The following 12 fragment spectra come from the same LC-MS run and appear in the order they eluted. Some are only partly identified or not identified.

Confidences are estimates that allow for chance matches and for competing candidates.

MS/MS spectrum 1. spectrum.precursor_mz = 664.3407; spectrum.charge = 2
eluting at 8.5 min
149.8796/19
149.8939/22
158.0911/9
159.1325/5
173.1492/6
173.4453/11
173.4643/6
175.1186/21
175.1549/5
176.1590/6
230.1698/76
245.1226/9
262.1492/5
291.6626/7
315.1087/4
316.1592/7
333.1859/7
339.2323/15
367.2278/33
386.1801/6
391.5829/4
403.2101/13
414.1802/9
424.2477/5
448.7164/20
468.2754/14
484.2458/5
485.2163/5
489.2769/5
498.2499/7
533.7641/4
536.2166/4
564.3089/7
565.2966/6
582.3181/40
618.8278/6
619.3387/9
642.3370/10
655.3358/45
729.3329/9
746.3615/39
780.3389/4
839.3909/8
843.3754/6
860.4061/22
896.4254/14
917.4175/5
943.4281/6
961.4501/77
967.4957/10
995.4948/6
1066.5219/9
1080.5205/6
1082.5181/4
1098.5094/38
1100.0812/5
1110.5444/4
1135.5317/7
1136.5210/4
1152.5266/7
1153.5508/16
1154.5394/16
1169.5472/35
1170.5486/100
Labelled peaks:
  175.1186 y1
  262.1492 y2
  333.1859 y3
  489.2769 y5
  746.3615 y7
  860.4061 y8
  961.4501 y9
  367.2278 b1
  468.2754 b2
  582.3181 b3
  839.3909 b5
  896.4254 b6
  448.7164 b6(2+)
  995.4948 b7
  498.2499 b7(2+)
  1066.5219 b8
  533.7641 b8(2+)
  1153.5508 b9
  158.0911 y1-17
  245.1226 y2-17
  316.1592 y3-17
  729.3329 y7-17
  843.3754 y8-17
  943.4281 y9-18
  564.3089 b3-18
  565.2966 b3-17
  1135.5317 b9-18
  1136.5210 b9-17
  339.2323 a1
  967.4957 a7
  655.3358 precursor-18(2+)
  315.1087 PC[Carbamidomethyl]G internal
  414.1802 PC[Carbamidomethyl]GV internal
  485.2163 PC[Carbamidomethyl]GVA internal
  230.1698 whole tag
Ranking:
* [TMT6plex]-HTNPC[Carbamidomethyl]GVASR, 99%
Explained intensity: 61%; Cleavages seen: 8 of 9; Measured neutral mass: 1326.667 Da; Order not fixed by the main ion series: P4-C5

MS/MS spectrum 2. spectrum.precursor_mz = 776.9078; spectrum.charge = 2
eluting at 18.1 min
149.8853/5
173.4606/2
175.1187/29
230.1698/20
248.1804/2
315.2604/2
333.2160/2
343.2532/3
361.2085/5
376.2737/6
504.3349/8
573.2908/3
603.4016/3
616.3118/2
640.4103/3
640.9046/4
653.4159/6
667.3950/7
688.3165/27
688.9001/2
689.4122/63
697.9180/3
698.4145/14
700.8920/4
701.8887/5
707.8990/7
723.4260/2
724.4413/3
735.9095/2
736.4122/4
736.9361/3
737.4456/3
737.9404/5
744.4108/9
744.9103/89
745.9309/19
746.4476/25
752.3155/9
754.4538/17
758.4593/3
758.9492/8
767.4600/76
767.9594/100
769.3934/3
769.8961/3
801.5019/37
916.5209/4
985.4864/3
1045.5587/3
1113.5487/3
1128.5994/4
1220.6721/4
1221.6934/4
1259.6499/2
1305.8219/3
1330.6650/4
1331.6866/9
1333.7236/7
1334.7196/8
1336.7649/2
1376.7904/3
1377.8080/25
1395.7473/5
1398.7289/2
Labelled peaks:
  376.2737 y1
  504.3349 y2
  603.4016 y3
  801.5019 y5
  916.5209 y6
  1045.5587 y7
  361.2085 b1
  752.3155 b4
  1128.5994 y8-64
  573.2908 b3-64
  688.3165 b4-64
  985.4864 b7-64
  333.2160 a1
  744.9103 precursor-64(2+)
  230.1698 whole tag
Ranking:
* [TMT6plex]-MM[Oxidation]EDPTVQK[TMT6plex], 85%
* [TMT6plex]-M[Oxidation]MEDPTVQK[TMT6plex], 5%
Explained intensity: 30%; Cleavages seen: 7 of 8; Measured neutral mass: 1551.801 Da; Order not fixed by the main ion series: P5-T6

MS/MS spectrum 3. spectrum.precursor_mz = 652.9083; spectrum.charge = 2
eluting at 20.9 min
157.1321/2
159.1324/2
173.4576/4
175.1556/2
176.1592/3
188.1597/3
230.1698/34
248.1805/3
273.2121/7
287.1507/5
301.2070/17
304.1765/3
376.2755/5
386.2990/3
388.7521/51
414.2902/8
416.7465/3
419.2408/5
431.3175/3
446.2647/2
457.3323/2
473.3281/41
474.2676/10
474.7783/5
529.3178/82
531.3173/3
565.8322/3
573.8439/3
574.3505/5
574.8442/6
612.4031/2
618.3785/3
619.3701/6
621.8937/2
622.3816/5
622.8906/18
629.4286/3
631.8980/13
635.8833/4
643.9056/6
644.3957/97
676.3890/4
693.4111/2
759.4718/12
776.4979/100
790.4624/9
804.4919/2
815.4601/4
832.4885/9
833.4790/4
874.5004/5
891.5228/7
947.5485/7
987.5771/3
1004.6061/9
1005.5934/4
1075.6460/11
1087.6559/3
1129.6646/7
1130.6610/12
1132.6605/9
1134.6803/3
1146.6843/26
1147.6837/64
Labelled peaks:
  376.2755 y1
  473.3281 y2
  629.4286 y3
  776.4979 y4
  388.7521 y4(2+)
  891.5228 y5
  446.2647 y5(2+)
  1004.6061 y6
  301.2070 b1
  414.2902 b2
  529.3178 b3
  676.3890 b4
  832.4885 b5
  416.7465 b5(2+)
  612.4031 y3-17
  759.4718 y4-17
  874.5004 y5-17
  987.5771 y6-17
  815.4601 b5-17
  273.2121 a1
  386.2990 a2
  804.4919 a5
  643.9056 precursor-18(2+)
  644.3957 precursor-17(2+)
  304.1765 FR internal
  230.1698 whole tag
Ranking:
* [TMT6plex]-ALDFRPK[TMT6plex], 99%
Explained intensity: 65%; Cleavages seen: 6 of 6; Measured neutral mass: 1303.802 Da; Order not fixed by the main ion series: none

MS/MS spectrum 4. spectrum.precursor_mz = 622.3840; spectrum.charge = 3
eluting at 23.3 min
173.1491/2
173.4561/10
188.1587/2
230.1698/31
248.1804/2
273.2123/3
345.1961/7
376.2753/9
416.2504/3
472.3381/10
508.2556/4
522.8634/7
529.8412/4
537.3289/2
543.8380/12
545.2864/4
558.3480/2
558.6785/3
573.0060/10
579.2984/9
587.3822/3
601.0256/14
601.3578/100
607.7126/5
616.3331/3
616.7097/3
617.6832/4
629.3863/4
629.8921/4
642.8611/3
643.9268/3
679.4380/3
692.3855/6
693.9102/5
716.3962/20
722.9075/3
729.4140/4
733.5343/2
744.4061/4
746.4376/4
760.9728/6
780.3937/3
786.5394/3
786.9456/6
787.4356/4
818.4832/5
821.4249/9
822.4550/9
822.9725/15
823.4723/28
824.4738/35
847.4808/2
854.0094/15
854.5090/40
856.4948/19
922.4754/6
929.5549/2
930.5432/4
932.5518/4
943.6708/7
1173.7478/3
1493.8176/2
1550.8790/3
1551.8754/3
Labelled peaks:
  376.2753 y1
  733.5343 y2
  943.6708 y4
  472.3381 y4(2+)
  522.8634 y5(2+)
  1173.7478 y6
  587.3822 y6(2+)
  643.9268 y7(2+)
  679.4380 y8(2+)
  760.9728 y9(2+)
  345.1961 b1
  508.2556 b2
  579.2984 b3
  692.3855 b4
  821.4249 b5
  922.4754 b6
  616.7097 precursor-17(3+)
  230.1698 whole tag
Ranking:
* [TMT6plex]-DYAIETPLK[TMT6plex]K[TMT6plex], 99%
Explained intensity: 22%; Cleavages seen: 8 of 9; Measured neutral mass: 1864.130 Da; Order not fixed by the main ion series: P7-L8

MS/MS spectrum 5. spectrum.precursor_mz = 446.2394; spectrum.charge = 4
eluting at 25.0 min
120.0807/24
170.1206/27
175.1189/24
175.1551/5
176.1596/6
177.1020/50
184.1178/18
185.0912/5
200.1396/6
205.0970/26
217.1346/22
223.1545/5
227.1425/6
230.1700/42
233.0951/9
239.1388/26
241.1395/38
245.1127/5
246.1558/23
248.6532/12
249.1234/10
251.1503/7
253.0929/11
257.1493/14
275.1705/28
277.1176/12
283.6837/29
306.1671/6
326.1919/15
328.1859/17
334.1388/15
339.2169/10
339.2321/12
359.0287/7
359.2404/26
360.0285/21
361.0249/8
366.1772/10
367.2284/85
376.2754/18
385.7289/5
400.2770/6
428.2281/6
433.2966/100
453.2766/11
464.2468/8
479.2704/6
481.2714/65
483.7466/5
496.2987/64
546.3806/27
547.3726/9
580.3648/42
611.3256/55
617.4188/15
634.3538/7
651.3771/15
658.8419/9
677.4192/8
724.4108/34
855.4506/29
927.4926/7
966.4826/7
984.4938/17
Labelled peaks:
  175.1189 y1
  246.1558 y2
  359.2404 y3
  496.2987 y4
  248.6532 y4(2+)
  611.3256 y5
  306.1671 y5(2+)
  724.4108 y6
  855.4506 y7
  428.2281 y7(2+)
  984.4938 y8
  367.2284 b1
  184.1178 b1(2+)
  481.2714 b2
  241.1395 b2(2+)
  651.3771 b4
  326.1919 b4(2+)
  927.4926 b6
  464.2468 b6(2+)
  479.2704 y4-17
  966.4826 y8-18
  483.7466 y8-18(2+)
  634.3538 b4-17
  339.2321 a1
  453.2766 a2
  177.1020 GF-28 internal
  205.0970 GF internal
  223.1545 HI-28 internal
  249.1234 FE-28 internal
  251.1503 HI internal
  253.0929 DH internal
  277.1176 FE internal
  334.1388 GFE internal
  366.1772 IDH internal
  120.0807 imm F
  230.1700 whole tag
Ranking:
* [TMT6plex]-HNIGFEMIDHIAR, 99%
Explained intensity: 62%; Cleavages seen: 11 of 12; Measured neutral mass: 1780.928 Da; Order not fixed by the main ion series: I3-G4

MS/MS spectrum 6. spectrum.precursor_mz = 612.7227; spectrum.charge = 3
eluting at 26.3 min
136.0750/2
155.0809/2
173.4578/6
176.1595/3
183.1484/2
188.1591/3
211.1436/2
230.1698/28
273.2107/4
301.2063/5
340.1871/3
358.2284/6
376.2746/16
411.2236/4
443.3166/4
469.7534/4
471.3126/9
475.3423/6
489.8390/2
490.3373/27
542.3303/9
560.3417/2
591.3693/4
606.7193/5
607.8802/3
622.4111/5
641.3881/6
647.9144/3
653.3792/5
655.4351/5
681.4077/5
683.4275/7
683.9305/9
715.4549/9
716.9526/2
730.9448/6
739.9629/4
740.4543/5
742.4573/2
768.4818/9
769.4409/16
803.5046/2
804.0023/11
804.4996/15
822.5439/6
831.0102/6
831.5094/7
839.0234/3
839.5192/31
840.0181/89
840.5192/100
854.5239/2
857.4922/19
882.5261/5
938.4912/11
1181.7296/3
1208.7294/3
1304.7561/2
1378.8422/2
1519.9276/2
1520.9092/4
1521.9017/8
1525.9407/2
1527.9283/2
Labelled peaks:
  376.2746 y1
  475.3423 y2
  622.4111 y3
  490.3373 y4(2+)
  1181.7296 y6
  591.3693 y6(2+)
  647.9144 y7(2+)
  683.4275 y8(2+)
  739.9629 y9(2+)
  768.4818 y10(2+)
  301.2063 b1
  358.2284 b2
  471.3126 b3
  655.4351 b5
  742.4573 b6
  857.4922 b7
  607.8802 b8(2+)
  681.4077 b9(2+)
  730.9448 b10(2+)
  273.2107 a1
  443.3166 a3
  606.7193 precursor-18(3+)
  230.1698 whole tag
  683.9305 y8(2+) iso1
Ranking:
* [TMT6plex]-AGIALSDK[TMT6plex]FVK[TMT6plex], 99%
Explained intensity: 33%; Cleavages seen: 10 of 10; Measured neutral mass: 1835.146 Da; Order not fixed by the main ion series: none

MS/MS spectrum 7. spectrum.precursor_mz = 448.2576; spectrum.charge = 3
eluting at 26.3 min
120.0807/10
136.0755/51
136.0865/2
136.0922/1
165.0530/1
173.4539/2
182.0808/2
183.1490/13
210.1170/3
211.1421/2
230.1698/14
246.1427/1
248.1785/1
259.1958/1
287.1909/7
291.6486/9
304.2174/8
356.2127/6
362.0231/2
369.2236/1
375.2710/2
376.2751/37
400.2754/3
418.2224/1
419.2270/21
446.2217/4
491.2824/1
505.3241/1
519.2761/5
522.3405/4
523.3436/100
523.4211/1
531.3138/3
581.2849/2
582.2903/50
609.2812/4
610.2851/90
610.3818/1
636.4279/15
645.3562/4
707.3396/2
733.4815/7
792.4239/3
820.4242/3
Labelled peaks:
  376.2751 y1
  523.3436 y2
  636.4279 y3
  733.4815 y4
  287.1909 b1
  610.2851 b3
  707.3396 b4
  820.4242 b5
  259.1958 a1
  419.2270 a2
  582.2903 a3
  792.4239 a5
  183.1490 PI-28 internal
  211.1421 PI internal
  120.0807 imm F
  136.0755 imm Y
  230.1698 whole tag
Ranking:
* [TMT6plex]-GC[Carbamidomethyl]YPIFK[TMT6plex], 99%
Explained intensity: 85%; Cleavages seen: 5 of 6; Protein match: Large ribosomal subunit protein uL22c (rpl22, P56795); Location: 53-59; Measured neutral mass: 1341.751 Da; Order not fixed by the main ion series: C2-Y3

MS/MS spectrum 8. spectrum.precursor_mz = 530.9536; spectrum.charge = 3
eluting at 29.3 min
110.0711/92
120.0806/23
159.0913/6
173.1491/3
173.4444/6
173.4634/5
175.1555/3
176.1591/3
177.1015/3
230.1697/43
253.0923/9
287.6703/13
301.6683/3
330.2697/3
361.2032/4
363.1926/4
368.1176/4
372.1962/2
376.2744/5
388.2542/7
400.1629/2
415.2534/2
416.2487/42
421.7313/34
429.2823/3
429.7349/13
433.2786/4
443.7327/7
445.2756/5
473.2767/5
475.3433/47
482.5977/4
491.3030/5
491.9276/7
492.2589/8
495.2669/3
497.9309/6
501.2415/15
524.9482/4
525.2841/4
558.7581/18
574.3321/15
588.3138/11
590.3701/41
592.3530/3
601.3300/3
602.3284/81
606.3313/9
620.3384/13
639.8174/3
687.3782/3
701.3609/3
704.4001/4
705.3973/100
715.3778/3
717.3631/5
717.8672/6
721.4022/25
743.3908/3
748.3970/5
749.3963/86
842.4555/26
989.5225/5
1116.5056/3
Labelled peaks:
  475.3433 y2
  590.3701 y3
  705.3973 y4
  842.4555 y5
  421.7313 y5(2+)
  989.5225 y6
  495.2669 y6(2+)
  416.2487 b1
  602.3284 b2
  749.3963 b3
  443.7327 b4(2+)
  501.2415 b5(2+)
  1116.5056 b6
  558.7581 b6(2+)
  388.2542 a1
  574.3321 a2
  721.4022 a3
  524.9482 precursor-18(3+)
  253.0923 HD internal
  368.1176 HDD internal
  400.1629 FHD internal
  588.3138 DDK[TMT6plex] internal
  110.0711 imm H
  120.0806 imm F
  159.0913 imm W
  230.1697 whole tag
  525.2841 precursor-18(3+) iso1
Ranking:
* [TMT6plex]-WWFHDDK[TMT6plex]V, 99%
Explained intensity: 81%; Cleavages seen: 6 of 7; Measured neutral mass: 1589.839 Da; Order not fixed by the main ion series: K7-V8

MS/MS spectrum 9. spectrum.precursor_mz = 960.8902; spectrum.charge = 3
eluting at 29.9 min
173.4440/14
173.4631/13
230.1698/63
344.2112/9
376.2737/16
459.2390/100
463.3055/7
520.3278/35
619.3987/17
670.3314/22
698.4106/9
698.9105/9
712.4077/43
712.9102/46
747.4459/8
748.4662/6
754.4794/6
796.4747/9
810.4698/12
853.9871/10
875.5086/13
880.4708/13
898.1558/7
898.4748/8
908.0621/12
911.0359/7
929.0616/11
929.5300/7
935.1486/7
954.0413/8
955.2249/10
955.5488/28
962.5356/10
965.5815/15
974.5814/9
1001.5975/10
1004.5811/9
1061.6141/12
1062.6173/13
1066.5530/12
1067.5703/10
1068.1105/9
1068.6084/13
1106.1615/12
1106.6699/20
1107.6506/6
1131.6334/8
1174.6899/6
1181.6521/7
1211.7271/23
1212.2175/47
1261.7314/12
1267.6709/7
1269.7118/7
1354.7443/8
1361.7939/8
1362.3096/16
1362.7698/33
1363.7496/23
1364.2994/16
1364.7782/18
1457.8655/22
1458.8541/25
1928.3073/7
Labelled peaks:
  376.2737 y1
  463.3055 y2
  520.3278 y3
  619.3987 y4
  747.4459 y5
  875.5086 y6
  974.5814 y7
  1061.6141 y8
  1174.6899 y9
  1261.7314 y10
  1457.8655 y12
  908.0621 y13(2+)
  1106.1615 y16(2+)
  1211.7271 y18(2+)
  344.2112 b1
  459.2390 b2
  670.3314 b4
  880.4708 b6
  1066.5530 b7
  712.4077 b8(2+)
  810.4698 b10(2+)
  853.9871 b11(2+)
  954.0413 b13(2+)
  1131.6334 b16(2+)
  955.2249 precursor-17(3+)
  754.4794 PLWK[TMT6plex] internal
  965.5815 PNPLWK[TMT6plex] internal
  230.1698 whole tag
  712.9102 b8(2+) iso1
  1062.6173 y8 iso1
  1106.6699 y16(2+) iso1
Ranking:
* [TMT6plex]-NDPNPLWK[TMT6plex]PVSLSVQQVGSK[TMT6plex], 99%
Explained intensity: 59%; Cleavages seen: 16 of 19; Measured neutral mass: 2879.649 Da; Order not fixed by the main ion series: P3-N4, P5-L6, P9-V10

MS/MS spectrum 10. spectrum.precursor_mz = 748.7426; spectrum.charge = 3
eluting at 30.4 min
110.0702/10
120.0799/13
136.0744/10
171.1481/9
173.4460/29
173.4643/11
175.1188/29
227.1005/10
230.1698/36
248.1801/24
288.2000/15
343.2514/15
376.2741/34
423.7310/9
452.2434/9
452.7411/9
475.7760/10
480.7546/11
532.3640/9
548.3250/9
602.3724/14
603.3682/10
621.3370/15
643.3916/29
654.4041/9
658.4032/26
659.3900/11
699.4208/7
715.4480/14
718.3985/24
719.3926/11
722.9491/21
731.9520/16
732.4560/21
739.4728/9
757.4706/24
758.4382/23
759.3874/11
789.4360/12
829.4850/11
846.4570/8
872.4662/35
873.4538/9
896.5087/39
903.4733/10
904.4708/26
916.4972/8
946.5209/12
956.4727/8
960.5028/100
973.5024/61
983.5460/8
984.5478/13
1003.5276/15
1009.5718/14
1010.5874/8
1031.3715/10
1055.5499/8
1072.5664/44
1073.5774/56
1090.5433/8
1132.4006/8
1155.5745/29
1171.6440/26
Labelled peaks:
  175.1188 y1
  288.2000 y2
  643.3916 y6
  872.4662 y8
  973.5024 y9
  1072.5664 y10
  1171.6440 y11
  603.3682 b3
  718.3985 b4
  789.4360 b5
  846.4570 b6
  903.4733 b7
  960.5028 b8
  1073.5774 b9
  956.4727 y9-17
  1055.5499 y10-17
  719.3926 y15-18(2+)
  654.4041 b4-64
  230.1698 whole tag
Ranking:
* [TMT6plex]-M[Oxidation]LLDAGGGIVVTNDGNAILR, 99%
Explained intensity: 45%; Cleavages seen: 13 of 19; Measured neutral mass: 2243.206 Da; Order not fixed by the main ion series: M1-L3, N13-D14, G15-I18

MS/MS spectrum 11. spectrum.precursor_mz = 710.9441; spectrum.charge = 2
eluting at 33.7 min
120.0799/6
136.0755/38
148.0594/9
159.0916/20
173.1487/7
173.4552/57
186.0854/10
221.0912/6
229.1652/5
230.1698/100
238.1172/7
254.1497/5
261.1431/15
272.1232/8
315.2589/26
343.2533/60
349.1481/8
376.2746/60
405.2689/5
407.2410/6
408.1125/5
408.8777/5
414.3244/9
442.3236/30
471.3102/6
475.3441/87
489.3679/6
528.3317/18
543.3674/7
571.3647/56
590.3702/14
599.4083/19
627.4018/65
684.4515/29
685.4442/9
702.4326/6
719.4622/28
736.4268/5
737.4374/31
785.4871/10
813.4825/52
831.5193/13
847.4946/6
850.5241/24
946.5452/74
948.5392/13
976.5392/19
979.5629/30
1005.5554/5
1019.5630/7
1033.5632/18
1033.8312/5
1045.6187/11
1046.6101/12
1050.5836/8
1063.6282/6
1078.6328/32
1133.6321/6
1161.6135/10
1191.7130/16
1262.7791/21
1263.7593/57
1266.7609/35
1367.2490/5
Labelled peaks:
  376.2746 y1
  475.3441 y2
  590.3702 y3
  737.4374 y4
  850.5241 y5
  979.5629 y6
  1078.6328 y7
  343.2533 b1
  442.3236 b2
  571.3647 b3
  684.4515 b4
  831.5193 b5
  946.5452 b6
  1045.6187 b7
  315.2589 a1
  414.3244 a2
  543.3674 a3
  702.4326 precursor-17(2+)
  120.0799 imm F
  230.1698 whole tag
Ranking:
* [TMT6plex]-LVEIFDVK[TMT6plex], 99%
Explained intensity: 51%; Cleavages seen: 7 of 7; Measured neutral mass: 1419.874 Da; Order not fixed by the main ion series: none

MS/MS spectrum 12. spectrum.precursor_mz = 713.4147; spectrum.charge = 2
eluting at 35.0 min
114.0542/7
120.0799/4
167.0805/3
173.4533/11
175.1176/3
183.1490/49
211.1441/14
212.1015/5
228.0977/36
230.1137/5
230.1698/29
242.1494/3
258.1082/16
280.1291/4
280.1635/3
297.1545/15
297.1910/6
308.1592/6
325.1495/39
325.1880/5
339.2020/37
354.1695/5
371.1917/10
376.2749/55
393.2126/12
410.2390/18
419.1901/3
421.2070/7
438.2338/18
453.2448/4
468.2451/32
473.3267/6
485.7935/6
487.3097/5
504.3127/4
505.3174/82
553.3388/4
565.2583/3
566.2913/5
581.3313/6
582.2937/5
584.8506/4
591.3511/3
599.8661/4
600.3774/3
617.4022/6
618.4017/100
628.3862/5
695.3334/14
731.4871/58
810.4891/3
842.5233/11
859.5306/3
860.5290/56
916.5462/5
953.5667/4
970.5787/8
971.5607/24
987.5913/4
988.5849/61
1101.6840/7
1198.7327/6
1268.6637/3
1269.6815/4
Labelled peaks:
  376.2749 y1
  505.3174 y2
  618.4017 y3
  731.4871 y4
  860.5290 y5
  988.5849 y6
  1198.7327 y8
  599.8661 y8(2+)
  114.0542 b1
  228.0977 b2
  325.1495 b3
  438.2338 b4
  566.2913 b5
  695.3334 b6
  487.3097 y2-18
  842.5233 y5-18
  970.5787 y6-18
  971.5607 y6-17
  485.7935 y6-18(2+)
  591.3511 y8-17(2+)
  421.2070 b4-17
  297.1545 a3
  410.2390 a4
  183.1490 PI-28 internal
  211.1441 PI internal
  212.1015 NP internal
  230.1137 QE-28 internal
  242.1494 IQ internal
  258.1082 QE internal
  325.1880 NPI internal
  339.2020 PIQ internal
  371.1917 IQE internal
  453.2448 NPIQ internal
  468.2451 PIQE internal
  581.3313 PIQEI internal
  230.1698 whole tag
Ranking:
* [Acetyl]-ANPIQEILEK[TMT6plex], 45%
* [Acetyl]-ANPIQEIIEK[TMT6plex], 45%
Measured neutral mass: 1424.815 Da

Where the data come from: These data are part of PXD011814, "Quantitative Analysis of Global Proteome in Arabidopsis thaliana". The sample was prepared from Arabidopsis thaliana. The sample: material: seedling. Protease for the digest: trypsin. Which instrument and fragmentation? Q Exactive and HCD.